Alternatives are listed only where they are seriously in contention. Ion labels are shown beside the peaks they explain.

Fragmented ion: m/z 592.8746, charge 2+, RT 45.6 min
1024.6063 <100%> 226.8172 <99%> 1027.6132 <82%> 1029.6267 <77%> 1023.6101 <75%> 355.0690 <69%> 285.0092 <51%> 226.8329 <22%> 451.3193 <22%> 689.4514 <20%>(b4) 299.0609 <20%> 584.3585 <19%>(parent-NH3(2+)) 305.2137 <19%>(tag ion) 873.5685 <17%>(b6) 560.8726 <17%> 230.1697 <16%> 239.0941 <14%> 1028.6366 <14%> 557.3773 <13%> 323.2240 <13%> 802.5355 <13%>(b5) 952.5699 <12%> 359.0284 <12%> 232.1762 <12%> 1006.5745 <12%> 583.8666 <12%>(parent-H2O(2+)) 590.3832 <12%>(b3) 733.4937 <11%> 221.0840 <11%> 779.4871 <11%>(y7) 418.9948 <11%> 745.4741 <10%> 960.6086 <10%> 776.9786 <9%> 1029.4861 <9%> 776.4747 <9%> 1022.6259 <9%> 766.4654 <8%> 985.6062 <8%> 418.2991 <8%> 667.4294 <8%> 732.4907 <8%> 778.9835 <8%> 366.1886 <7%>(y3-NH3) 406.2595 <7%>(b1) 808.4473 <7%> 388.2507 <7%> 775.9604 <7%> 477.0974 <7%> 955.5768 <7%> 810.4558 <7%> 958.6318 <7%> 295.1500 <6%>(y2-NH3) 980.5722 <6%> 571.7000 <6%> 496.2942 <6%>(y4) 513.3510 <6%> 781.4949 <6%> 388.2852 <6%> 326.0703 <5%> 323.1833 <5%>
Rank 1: [TMTpro]-TALVIAHR
Estimated confidence: 90%
Formula: C47[13C]7H94N14[15N]2O13
Intensity explained: 13%
Backbone bonds with an ion: 5 of 7
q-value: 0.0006
Precursor neutral mass: 1183.735 Da

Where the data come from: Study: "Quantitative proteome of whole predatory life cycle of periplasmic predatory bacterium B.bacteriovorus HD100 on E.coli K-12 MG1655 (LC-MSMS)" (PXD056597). Source species: Bdellovibrio bacteriovorus HD100. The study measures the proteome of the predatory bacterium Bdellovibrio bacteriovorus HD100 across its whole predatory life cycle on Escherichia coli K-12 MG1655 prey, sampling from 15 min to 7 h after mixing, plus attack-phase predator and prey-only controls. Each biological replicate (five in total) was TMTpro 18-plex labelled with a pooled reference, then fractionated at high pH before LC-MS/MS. Sample conditions: strain: HD100 and K-12 MG1655; material: cell pellet; genotype: wild type; medium: Ca/HEPES buffer. Digestion of the proteins employed trypsin. Note that the instrument was Orbitrap Fusion Lumos.